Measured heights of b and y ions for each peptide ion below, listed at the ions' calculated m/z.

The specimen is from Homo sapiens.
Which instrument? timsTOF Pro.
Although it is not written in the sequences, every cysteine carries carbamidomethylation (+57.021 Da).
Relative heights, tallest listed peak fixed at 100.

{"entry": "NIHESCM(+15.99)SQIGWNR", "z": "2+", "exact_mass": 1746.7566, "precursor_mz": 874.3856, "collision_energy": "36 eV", "Mz": [289.162,365.193,475.241,494.236,532.263,581.268,645.347,741.298,860.437,1167.503,1254.535], "ab": [47,42,45,100,44,26,60,39,31,39,32], "label": ["y2+","b3+","y3+","b4+","y4+","b5+","y5+","b6+","y7+","y9+","y10+"]}

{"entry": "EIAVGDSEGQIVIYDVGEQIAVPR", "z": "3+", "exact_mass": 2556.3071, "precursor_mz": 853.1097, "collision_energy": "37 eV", "Mz": [243.134,272.172,314.171,371.240,413.239,442.277,470.261,555.361,585.288,623.825,680.367,683.420,801.362,812.462,858.384,869.484,968.552,986.443,1044.534,1083.579,1099.527,1198.595,1246.643,1311.679,1359.727,1458.795], "ab": [43,51,43,5,14,83,49,37,69,46,45,16,63,45,26,100,46,57,44,11,17,49,32,21,11,43], "label": ["b2+","y2+","b3+","y3+","b4+","y4+","b5+","y5+","b6+","y11++","y12++","y6+","b8+","y7+","b9+","y8+","y9+","b10+","y19++","y10+","b11+","b12+","y11+","b13+","y12+","y13+"]}

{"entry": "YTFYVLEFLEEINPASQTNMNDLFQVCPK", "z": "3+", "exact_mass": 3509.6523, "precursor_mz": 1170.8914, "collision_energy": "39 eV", "Mz": [404.196,631.323,787.403,841.387,1305.640], "ab": [84,35,39,100,60], "label": ["y3+","y5+","b6+","y14++","b10+"]}